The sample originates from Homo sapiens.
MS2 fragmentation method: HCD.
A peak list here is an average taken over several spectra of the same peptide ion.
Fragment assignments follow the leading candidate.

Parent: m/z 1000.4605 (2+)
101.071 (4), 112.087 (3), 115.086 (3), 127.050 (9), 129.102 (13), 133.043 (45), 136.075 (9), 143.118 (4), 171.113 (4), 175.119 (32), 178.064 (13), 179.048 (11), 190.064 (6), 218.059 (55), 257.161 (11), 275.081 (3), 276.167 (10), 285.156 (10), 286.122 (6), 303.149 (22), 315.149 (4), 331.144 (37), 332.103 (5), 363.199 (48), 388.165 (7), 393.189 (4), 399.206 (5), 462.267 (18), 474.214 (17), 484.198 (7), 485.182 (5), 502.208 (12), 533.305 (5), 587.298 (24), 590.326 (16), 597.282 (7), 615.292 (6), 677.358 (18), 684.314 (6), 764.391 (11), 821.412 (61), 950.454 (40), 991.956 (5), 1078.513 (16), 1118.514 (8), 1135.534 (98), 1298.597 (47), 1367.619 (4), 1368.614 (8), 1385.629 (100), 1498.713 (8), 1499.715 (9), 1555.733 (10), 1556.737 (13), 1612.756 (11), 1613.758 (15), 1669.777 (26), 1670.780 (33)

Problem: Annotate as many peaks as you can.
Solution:
m/z 101.071: immonium Q
m/z 112.087: immonium R-NH3
m/z 133.043: a1
m/z 136.075: immonium Y
m/z 143.118: int. GI-CO
m/z 171.113: int. GI
m/z 175.119: y1
m/z 190.064: a2
m/z 218.059: b2
m/z 276.167: y2
m/z 285.156: int. GIGG
m/z 303.149: a3
m/z 331.144: b3
m/z 363.199: y3
m/z 388.165: b4
m/z 462.267: y4
m/z 474.214: a6
m/z 484.198: b6-H2O
m/z 502.208: b6
m/z 533.305: y5
m/z 587.298: a7
m/z 590.326: y6
m/z 597.282: b7-H2O
m/z 615.292: b7
m/z 677.358: y7
m/z 684.314: b8-H2O
m/z 764.391: y8
m/z 821.412: y9
m/z 950.454: y10
m/z 991.956: parent-NH3++
m/z 1078.513: y11
m/z 1118.514: y12-NH3
m/z 1135.534: y12
m/z 1298.597: y13
m/z 1367.619: y14-H2O
m/z 1368.614: y14-NH3
m/z 1385.629: y14
m/z 1498.713: y15
m/z 1499.715: y15 iso1
m/z 1555.733: y16
m/z 1556.737: y16 iso1
m/z 1612.756: y17
m/z 1613.758: y17 iso1
m/z 1669.777: y18
m/z 1670.780: y18 iso1

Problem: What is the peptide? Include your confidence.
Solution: C[+57.0215]GIGGGISYGQEGSSGAVSTR
Match confidence: high, 99%